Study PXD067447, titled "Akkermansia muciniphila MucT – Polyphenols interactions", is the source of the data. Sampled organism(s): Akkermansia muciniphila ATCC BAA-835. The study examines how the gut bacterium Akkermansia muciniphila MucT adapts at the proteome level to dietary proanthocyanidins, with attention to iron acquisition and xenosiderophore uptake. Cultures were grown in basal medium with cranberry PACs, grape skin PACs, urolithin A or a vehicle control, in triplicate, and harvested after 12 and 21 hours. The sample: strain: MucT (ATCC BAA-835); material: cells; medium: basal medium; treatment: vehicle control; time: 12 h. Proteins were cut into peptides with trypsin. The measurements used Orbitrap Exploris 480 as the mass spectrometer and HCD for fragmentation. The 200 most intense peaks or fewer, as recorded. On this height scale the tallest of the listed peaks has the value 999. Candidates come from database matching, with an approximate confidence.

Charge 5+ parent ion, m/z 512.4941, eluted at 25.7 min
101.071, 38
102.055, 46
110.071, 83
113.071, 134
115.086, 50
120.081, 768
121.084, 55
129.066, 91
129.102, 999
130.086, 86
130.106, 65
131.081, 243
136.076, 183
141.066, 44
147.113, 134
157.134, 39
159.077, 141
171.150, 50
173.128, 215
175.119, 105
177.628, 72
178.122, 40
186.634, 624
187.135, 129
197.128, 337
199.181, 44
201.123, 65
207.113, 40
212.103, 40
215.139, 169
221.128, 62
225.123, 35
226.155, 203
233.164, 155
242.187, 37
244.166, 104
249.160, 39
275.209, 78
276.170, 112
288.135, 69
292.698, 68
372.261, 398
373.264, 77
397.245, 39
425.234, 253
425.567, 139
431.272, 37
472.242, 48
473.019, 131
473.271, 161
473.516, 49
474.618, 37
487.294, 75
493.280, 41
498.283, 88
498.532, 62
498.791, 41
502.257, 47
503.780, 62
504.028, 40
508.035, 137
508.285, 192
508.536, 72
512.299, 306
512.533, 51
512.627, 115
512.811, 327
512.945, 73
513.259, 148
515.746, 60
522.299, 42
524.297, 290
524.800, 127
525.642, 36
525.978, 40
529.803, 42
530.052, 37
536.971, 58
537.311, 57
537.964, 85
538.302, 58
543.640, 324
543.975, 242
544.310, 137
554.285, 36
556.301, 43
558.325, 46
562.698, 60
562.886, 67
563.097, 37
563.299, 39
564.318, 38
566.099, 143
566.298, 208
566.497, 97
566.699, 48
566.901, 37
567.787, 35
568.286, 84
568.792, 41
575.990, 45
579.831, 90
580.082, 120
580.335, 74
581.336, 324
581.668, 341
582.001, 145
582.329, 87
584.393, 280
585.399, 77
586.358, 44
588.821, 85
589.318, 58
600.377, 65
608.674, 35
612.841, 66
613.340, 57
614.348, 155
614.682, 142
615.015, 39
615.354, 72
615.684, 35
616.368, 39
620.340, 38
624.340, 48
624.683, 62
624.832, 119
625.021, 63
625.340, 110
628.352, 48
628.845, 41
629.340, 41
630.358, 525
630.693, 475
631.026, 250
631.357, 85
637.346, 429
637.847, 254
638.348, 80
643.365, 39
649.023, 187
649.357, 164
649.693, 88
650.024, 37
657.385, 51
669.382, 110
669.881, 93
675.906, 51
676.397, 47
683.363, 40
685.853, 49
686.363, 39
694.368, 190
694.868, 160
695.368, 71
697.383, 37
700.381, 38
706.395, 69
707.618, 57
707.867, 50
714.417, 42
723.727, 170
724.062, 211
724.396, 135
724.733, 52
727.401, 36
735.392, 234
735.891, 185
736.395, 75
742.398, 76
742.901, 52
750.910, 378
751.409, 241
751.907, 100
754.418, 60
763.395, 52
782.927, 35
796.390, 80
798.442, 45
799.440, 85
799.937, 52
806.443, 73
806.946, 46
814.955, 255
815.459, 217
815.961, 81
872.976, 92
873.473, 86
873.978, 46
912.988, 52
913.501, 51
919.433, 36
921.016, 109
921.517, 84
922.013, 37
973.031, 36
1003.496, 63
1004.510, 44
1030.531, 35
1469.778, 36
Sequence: EISIFKPSDRIGKPYIQVDPKK
Posterior probability: 0.90
Other candidates: none in contention
PTMs: none | Formula: C118H192N30O33 | Monoisotopic mass: 2557.4268 Da | Explained intensity: 22% | Bonds covered: 7 of 21 | Source protein: Succinate CoA transferase (Amuc_0206, B2UMA1) | Residues: 184-205 | Measured neutral mass: 2557.434 Da | Stretches of unproven order: E1-K6, P7-I16
Matched peaks:
ion	m/z
y(1)-H2O	129.102
immonium F	120.081
y(3)++	186.634
y(3)	372.261
b(4)-H2O	425.234
immonium Y	136.076
a(2)	215.139
y(16)+++	614.348
y(16)+++ M+1	614.682
y(1)	147.113
y(3)++ M+1	187.135
y(16)++	921.016
y(1)-NH3	130.086
y(16)++ M+1	921.517
y(2)	275.209
y(3) M+1	373.264
y(4)	487.294
y(16)+++ M+3	615.354
y(1)-H2O M+1	130.106
immonium F M+1	121.084
y(11)-NH3++	628.352
a(1)	102.055
b(7)-NH3	798.442
y(5)	586.358
y(6)	714.417
y(3)-NH3++	178.122
y(16)+++ M+2	615.015
immonium Q	101.071
y(16)++ M+2	922.013
y(6)-NH3	697.383
b(2)-H2O	225.123